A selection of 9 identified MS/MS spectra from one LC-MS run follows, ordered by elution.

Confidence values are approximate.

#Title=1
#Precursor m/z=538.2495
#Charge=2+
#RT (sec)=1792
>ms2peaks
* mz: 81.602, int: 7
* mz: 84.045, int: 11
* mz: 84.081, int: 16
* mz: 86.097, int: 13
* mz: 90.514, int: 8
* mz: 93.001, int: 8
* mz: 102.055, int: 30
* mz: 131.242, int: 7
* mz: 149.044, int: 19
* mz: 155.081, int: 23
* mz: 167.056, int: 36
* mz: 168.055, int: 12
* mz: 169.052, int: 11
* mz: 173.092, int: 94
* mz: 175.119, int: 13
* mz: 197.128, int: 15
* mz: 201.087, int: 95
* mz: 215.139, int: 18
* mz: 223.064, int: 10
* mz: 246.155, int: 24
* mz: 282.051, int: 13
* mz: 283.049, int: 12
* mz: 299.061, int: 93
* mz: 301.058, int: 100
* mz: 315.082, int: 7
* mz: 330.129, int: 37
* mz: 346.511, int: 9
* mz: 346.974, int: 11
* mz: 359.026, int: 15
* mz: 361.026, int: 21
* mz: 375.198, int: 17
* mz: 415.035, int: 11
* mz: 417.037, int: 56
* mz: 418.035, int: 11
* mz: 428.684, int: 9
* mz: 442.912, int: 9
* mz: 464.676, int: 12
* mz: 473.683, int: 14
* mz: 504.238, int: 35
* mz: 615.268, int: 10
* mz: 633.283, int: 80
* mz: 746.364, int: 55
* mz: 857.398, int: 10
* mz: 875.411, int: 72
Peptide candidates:
#1 AEEIEEEAR [0.99]
Modifications: none | Explained intensity: 50% | From protein: Global transcriptional regulator CodY (codY, A0ABM5LW92) | Order not fixed by the main ion series: A1-E2
Peak annotations: 84.045 (Imm-E-H2O) | 86.097 (Imm-L/I) | 102.055 (Imm-E) | 173.092 (a(2)) | 175.119 (y(1)) | 201.087 (b(2)) | 246.155 (y(2)) | 330.129 (b(3)) | 375.198 (y(3)) | 504.238 (y(4)) | 615.268 (y(5)-H2O) | 633.283 (y(5)) | 746.364 (y(6)) | 857.398 (y(7)-H2O) | 875.411 (y(7))

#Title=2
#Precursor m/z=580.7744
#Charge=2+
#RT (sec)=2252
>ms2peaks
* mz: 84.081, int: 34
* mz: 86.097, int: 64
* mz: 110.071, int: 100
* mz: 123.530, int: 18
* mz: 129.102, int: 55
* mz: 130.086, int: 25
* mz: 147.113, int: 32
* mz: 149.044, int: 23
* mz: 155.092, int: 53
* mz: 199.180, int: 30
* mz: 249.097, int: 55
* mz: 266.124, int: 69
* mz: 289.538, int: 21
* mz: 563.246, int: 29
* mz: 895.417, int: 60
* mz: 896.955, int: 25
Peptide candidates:
#1 HQPDYMLEK [0.90]
Modifications: none | Explained intensity: 71% | From protein: Pyrophosphatase PpaX (ppaX, A0ABN3ZEY2) | Order not fixed by the main ion series: H1-Q2, P3-E8
Peak annotations: 84.081 (Imm-K-NH3) | 86.097 (Imm-L/I) | 110.071 (Imm-H) | 129.102 (y(1)-H2O) | 130.086 (y(1)-NH3) | 147.113 (y(1)) | 249.097 (b(2)-NH3) | 266.124 (b(2)) | 895.417 (y(7))

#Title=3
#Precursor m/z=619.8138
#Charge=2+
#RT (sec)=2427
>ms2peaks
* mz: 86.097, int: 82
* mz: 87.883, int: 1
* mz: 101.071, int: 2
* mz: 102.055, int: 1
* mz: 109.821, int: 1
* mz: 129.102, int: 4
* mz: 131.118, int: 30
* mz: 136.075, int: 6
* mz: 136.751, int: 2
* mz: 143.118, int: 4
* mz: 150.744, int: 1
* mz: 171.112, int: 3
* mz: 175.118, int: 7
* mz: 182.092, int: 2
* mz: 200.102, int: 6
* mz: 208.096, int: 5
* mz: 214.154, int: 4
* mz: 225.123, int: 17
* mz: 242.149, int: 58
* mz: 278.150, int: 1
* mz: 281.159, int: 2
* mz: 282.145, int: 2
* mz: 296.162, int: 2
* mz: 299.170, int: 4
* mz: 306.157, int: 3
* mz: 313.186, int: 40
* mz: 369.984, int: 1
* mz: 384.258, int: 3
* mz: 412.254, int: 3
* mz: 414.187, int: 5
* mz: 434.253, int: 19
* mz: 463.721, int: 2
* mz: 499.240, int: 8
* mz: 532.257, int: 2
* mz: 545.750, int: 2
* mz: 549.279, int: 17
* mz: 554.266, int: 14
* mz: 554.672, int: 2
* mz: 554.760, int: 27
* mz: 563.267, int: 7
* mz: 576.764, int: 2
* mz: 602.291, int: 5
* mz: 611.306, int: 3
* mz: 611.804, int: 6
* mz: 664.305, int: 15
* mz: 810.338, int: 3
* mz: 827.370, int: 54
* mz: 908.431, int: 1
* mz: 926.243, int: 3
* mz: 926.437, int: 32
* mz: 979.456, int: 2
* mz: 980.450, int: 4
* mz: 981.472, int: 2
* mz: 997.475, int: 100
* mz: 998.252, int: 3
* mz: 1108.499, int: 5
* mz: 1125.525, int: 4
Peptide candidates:
#1 IQAVYDDKMR [0.99]
Modifications: none | Explained intensity: 87% | From protein: Metalloprotease (BATR1942_06230, A0ABM5LWT2) | Order not fixed by the main ion series: none
Peak annotations: 86.097 (Imm-L/I) | 101.071 (Imm-Q) | 136.075 (Imm-Y) | 143.118 (int(AV-CO)) | 171.112 (int(AV)) | 175.118 (y(1)) | 200.102 (int(QA)) | 214.154 (a(2)) | 225.123 (b(2)-NH3) | 242.149 (b(2)) | 296.162 (b(3)-NH3) | 299.170 (int(QAV)) | 306.157 (y(2)) | 313.186 (b(3)) | 384.258 (a(4)) | 412.254 (b(4)) | 414.187 (y(6)++) | 434.253 (y(3)) | 463.721 (y(7)++) | 499.240 (y(8)++) | 532.257 (y(4)-NH3) | 549.279 (y(4)) | 554.266 (y(9)-H2O++) | 554.760 (y(9)-NH3++) | 563.267 (y(9)++) | 664.305 (y(5)) | 810.338 (y(6)-NH3) | 827.370 (y(6)) | 908.431 (y(7)-H2O) | 926.437 (y(7)) | 979.456 (y(8)-H2O) | 980.450 (y(8)-NH3) | 997.475 (y(8)) | 1108.499 (y(9)-NH3) | 1125.525 (y(9))

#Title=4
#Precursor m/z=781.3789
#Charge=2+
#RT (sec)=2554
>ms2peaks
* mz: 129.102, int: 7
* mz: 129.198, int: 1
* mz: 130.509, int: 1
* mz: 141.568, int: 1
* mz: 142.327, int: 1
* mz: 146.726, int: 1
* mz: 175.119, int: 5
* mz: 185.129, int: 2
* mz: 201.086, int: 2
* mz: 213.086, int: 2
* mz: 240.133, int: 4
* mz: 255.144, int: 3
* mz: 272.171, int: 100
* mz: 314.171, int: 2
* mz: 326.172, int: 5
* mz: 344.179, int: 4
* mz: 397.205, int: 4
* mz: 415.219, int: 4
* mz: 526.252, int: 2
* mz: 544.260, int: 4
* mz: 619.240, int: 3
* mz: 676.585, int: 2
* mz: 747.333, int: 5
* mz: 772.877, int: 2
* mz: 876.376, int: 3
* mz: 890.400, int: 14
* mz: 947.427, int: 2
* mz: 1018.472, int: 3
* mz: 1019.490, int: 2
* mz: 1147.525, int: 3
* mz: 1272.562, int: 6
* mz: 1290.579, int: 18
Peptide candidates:
#1 ETLAEKPNEYDPR [0.99]
Modifications: none | Explained intensity: 82% | From protein: Fructose-bisphosphate aldolase (BATR1942_16520, A0ABN3ZGP5) | Order not fixed by the main ion series: E1-L3, P7-D11
Peak annotations: 175.119 (y(1)) | 185.129 (int(LA)) | 201.086 (int(AE)) | 213.086 (b(2)-H2O) | 255.144 (y(2)-NH3) | 272.171 (y(2)) | 314.171 (int(LAE)) | 326.172 (b(3)-H2O) | 344.179 (b(3)) | 397.205 (b(4)-H2O) | 415.219 (b(4)) | 526.252 (b(5)-H2O) | 544.260 (b(5)) | 890.400 (y(7)) | 1147.525 (y(9)) | 1272.562 (b(11)-H2O) | 1290.579 (b(11))

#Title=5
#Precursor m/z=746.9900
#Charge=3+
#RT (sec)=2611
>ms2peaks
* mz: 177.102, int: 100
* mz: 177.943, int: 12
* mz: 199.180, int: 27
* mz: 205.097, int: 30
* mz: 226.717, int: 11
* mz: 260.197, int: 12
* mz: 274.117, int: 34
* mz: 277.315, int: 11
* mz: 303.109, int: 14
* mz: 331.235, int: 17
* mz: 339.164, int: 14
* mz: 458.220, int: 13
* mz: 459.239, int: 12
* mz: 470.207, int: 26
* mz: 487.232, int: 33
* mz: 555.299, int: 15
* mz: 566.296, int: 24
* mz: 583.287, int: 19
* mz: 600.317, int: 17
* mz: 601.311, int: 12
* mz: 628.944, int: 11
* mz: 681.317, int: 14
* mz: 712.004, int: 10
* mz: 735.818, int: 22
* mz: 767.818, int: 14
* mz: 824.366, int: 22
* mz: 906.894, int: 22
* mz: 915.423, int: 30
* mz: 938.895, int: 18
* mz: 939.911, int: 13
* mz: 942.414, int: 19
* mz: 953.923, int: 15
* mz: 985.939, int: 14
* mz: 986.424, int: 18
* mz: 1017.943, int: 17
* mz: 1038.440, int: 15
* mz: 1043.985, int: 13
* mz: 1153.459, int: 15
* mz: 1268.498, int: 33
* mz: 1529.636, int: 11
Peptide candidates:
#1 GFSAGGDIHM[Oxidation]M[Oxidation]TSPHDSGQFK [0.90]
Modifications: oxidation on M10 and oxidation on M11 | Explained intensity: 41% | From protein: Enoyl-CoA hydratase (BATR1942_02560, A0ABM5LUZ2) | Order not fixed by the main ion series: G1-F2, S3-A4, G5-D7, H9-S13, P14-H15, S17-K21
Peak annotations: 177.102 (a(2)) | 205.097 (b(2)) | 274.117 (b(3)-H2O) | 458.220 (y(8)++) | 566.296 (y(5)) | 681.317 (y(6)) | 767.818 (y(13)++) | 824.366 (y(14)++) | 915.423 (y(8)) | 938.895 (y(17)++) | 985.939 (y(19)-CH4SO++) | 1017.943 (y(19)++)

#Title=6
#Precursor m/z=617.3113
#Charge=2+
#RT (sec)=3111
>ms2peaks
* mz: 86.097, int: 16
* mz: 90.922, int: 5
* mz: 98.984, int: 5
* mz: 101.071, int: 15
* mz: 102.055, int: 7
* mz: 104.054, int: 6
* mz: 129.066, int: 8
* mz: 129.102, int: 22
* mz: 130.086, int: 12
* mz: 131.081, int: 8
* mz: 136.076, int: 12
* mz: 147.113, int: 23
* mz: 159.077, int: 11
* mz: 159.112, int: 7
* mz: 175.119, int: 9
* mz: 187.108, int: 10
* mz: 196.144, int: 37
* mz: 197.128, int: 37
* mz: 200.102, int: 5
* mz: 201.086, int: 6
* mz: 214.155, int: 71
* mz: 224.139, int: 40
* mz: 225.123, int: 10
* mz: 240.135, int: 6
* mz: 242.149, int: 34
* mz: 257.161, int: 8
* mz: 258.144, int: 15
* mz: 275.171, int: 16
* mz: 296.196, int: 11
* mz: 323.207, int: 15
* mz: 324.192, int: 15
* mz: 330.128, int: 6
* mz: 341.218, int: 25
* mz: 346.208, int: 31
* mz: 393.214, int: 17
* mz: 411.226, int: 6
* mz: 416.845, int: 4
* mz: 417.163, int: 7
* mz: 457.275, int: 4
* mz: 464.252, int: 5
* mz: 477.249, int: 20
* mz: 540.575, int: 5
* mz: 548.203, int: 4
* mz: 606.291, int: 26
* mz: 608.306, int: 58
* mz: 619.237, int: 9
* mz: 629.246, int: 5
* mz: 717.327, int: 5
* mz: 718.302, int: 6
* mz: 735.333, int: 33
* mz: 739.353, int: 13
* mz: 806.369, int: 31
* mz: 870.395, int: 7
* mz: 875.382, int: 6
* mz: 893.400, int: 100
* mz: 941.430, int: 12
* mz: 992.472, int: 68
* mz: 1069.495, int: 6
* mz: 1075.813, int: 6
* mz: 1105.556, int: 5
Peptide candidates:
#1 QLVSAEEMAQK [0.99]
Modifications: none | Explained intensity: 80% | From protein: Methylisocitrate lyase (BATR1942_10365, A0ABM5LYM6) | Order not fixed by the main ion series: none
Peak annotations: 86.097 (Imm-L/I) | 101.071 (a(1)) | 102.055 (Imm-E) | 104.054 (Imm-M) | 129.102 (y(1)-H2O) | 130.086 (y(1)-NH3) | 131.081 (int(SA-CO)) | 147.113 (y(1)) | 159.077 (int(SA)) | 159.112 (int(VS-CO)) | 187.108 (int(VS)) | 200.102 (int(AQ)) | 201.086 (int(AE)) | 214.155 (a(2)) | 224.139 (b(2)-H2O) | 225.123 (b(2)-NH3) | 242.149 (b(2)) | 257.161 (y(2)-H2O) | 258.144 (y(2)-NH3) | 275.171 (y(2)) | 323.207 (b(3)-H2O) | 324.192 (b(3)-NH3) | 330.128 (int(AEE)) | 341.218 (b(3)) | 346.208 (y(3)) | 411.226 (b(4)-NH3) | 417.163 (int(SAEE)) | 477.249 (y(4)) | 606.291 (y(5)) | 608.306 (prec-H2O++) | 717.327 (y(6)-H2O) | 718.302 (y(6)-NH3) | 735.333 (y(6)) | 806.369 (y(7)) | 870.395 (b(8)-H2O) | 893.400 (y(8)) | 941.430 (b(9)-H2O) | 992.472 (y(9)) | 1069.495 (b(10)-H2O) | 1105.556 (y(10))

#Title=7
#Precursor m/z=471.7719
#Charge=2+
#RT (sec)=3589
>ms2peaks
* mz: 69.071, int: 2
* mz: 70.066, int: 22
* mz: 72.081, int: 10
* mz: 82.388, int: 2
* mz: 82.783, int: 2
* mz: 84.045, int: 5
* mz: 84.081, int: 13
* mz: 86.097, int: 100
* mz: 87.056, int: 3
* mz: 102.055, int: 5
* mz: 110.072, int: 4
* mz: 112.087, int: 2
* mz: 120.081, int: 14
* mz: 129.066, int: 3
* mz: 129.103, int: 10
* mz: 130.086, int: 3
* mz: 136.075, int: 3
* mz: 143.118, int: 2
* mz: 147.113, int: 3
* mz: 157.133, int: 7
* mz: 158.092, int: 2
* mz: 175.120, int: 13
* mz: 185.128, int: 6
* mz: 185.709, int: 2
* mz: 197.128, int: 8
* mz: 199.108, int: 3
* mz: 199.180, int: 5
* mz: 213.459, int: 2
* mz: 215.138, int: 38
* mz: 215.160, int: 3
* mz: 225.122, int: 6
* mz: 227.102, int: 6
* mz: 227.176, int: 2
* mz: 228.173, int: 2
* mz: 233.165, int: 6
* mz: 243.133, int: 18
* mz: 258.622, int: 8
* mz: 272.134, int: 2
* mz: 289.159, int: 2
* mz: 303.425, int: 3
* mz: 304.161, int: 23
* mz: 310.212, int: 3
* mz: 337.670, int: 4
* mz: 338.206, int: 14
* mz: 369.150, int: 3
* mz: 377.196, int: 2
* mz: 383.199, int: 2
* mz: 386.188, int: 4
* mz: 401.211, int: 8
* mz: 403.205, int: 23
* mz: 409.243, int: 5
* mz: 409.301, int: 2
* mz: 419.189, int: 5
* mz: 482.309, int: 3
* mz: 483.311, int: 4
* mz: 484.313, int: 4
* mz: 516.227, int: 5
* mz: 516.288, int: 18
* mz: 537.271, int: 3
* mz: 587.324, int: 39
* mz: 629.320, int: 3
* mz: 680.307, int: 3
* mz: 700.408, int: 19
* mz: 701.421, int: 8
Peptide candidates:
#1 ELLAINNR [0.99]
Modifications: none | Explained intensity: 59% | From protein: Stage V sporulation protein AF (BATR1942_09970, A0ABM5LYJ0) | Order not fixed by the main ion series: E1-L2
Peak annotations: 84.045 (Imm-E-H2O) | 86.097 (Imm-L/I) | 87.056 (Imm-N) | 102.055 (a(1)) | 112.087 (Imm-R-NH3) | 157.133 (int(LA-CO)) | 158.092 (y(1)-NH3) | 175.120 (y(1)) | 185.128 (int(LA)) | 199.180 (int(LL-CO)) | 215.138 (a(2)) | 225.122 (b(2)-H2O) | 227.176 (int(LL)) | 243.133 (b(2)) | 272.134 (y(2)-NH3) | 289.159 (y(2)) | 338.206 (b(3)-H2O) | 403.205 (y(3)) | 409.243 (b(4)-H2O) | 516.288 (y(4)) | 587.324 (y(5)) | 700.408 (y(6))

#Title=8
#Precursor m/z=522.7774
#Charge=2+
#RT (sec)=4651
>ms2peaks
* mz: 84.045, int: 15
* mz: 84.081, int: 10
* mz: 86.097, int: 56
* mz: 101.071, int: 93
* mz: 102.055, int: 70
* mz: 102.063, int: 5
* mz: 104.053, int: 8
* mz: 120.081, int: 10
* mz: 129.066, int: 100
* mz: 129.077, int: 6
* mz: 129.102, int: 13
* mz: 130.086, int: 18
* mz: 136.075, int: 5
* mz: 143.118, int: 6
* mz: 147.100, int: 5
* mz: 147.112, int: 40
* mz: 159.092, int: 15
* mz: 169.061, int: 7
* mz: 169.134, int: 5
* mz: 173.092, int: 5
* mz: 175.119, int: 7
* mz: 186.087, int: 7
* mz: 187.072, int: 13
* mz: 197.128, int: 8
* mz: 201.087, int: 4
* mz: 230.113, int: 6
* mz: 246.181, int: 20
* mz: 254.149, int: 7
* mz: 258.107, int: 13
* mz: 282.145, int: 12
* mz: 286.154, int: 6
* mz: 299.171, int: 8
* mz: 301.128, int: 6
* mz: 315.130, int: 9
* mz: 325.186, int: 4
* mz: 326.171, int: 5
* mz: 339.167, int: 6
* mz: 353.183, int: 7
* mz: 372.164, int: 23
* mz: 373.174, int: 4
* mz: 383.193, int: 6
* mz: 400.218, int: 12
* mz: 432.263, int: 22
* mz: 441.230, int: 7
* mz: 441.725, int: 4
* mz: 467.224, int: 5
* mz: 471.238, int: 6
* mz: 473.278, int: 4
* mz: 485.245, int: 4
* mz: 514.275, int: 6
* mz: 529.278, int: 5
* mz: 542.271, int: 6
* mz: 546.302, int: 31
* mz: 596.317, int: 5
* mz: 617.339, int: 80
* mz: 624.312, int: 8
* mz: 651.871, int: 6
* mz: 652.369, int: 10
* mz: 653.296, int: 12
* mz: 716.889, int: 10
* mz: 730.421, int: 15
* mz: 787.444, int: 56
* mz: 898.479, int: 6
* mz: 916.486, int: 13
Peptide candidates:
#1 GAEGLANWVK [0.99]
Modifications: none | Explained intensity: 78% | From protein: Pyruvate carboxylase (BATR1942_05205, A0ABM5LVT0) | Order not fixed by the main ion series: G1-A2
Peak annotations: 84.045 (Imm-E-H2O) | 84.081 (Imm-K-NH3) | 86.097 (Imm-L/I) | 101.071 (a(2)) | 102.055 (Imm-E) | 129.066 (b(2)) | 129.102 (y(1)-H2O) | 130.086 (y(1)-NH3) | 147.112 (y(1)) | 159.092 (Imm-W) | 169.061 (int(EG-H2O)) | 173.092 (int(AE-CO)) | 186.087 (int(AN)) | 187.072 (int(EG)) | 201.087 (int(AE)) | 230.113 (a(3)) | 246.181 (y(2)) | 258.107 (b(3)) | 286.154 (int(WV)) | 299.171 (int(LAN)) | 301.128 (int(NW)) | 315.130 (b(4)) | 372.164 (int(ANW)) | 432.263 (y(3)) | 529.278 (y(4)-NH3) | 546.302 (y(4)) | 617.339 (y(5)) | 730.421 (y(6)) | 787.444 (y(7)) | 898.479 (y(8)-H2O) | 916.486 (y(8))

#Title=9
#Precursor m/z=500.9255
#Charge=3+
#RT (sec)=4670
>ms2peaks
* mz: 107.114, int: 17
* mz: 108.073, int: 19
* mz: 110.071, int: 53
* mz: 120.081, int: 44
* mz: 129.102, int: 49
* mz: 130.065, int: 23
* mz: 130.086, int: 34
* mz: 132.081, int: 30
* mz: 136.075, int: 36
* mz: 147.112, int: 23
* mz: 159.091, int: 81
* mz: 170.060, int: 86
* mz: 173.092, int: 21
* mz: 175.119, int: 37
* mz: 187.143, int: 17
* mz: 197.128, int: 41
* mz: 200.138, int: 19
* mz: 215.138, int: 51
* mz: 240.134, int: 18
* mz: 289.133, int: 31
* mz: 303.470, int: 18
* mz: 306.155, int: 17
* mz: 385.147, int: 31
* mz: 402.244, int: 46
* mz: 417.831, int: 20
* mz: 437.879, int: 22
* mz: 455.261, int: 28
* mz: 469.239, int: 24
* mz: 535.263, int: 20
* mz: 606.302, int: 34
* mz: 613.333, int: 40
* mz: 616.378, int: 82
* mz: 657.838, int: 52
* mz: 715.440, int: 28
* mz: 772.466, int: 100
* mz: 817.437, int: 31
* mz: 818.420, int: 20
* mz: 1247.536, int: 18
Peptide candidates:
#1 WFEEHGVTIINR [0.99]
Modifications: none | Explained intensity: 50% | From protein: NADH dehydrogenase (BATR1942_13920, A0ABM5M0G5) | Order not fixed by the main ion series: F2-E4, T8-I9, I10-N11
Peak annotations: 110.071 (Imm-H) | 120.081 (Imm-F) | 159.091 (Imm-W) | 175.119 (y(1)) | 187.143 (int(TI-CO)) | 197.128 (int(TI-H2O)) | 215.138 (int(TI)) | 306.155 (a(2)) | 402.244 (y(3)) | 455.261 (y(8)++) | 616.378 (y(5)) | 657.838 (y(11)++) | 715.440 (y(6)) | 772.466 (y(7))

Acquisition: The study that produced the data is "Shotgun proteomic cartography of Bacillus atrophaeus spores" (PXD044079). organism=Bacillus atrophaeus ATCC 9372. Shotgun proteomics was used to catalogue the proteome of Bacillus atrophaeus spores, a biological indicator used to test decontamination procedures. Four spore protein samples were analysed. The sample: strain: ATCC 9372; material: spores; extract: SDS-PAGE single band, trypsin digest. Enzyme used for proteolysis: trypsin. Acquired on Q Exactive HF.